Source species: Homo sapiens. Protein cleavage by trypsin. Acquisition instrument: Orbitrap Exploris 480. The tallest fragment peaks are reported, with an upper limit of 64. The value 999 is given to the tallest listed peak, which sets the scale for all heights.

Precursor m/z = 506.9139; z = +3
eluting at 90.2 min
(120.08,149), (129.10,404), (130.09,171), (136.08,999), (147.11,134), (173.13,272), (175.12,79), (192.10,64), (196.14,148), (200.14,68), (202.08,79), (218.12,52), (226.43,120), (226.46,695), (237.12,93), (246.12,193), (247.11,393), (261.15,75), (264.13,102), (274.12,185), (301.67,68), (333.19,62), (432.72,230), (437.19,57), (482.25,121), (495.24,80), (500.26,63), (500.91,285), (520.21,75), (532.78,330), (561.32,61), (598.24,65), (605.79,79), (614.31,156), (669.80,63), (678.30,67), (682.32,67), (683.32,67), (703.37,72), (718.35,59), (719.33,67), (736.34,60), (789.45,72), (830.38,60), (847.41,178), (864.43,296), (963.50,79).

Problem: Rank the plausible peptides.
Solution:
* QYYTVFDRANNK, probability 99%

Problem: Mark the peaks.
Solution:
- imm(Y), 136.08
- y1-H2O, 129.10
- y9++, 532.78
- y7, 864.43
- precursor-H2O+++, 500.91
- y7++, 432.72
- b2-H2O, 274.12
- y7-NH3, 847.41
- y1-NH3, 130.09
- y10++, 614.31
- imm(F), 120.08
- y1, 147.11
- y8++, 482.25
- a2, 264.13
- y8, 963.50
- y10-NH3++, 605.79
- y2, 261.15
- y5++, 301.67
- b11-NH3++, 678.30
- b3-H2O, 437.19

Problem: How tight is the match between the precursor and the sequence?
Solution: Compared with the calculated m/z (506.9160), the error amounts to -4.2 ppm.

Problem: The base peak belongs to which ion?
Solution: m/z 136.08: imm(Y), the immonium ion of tyrosine.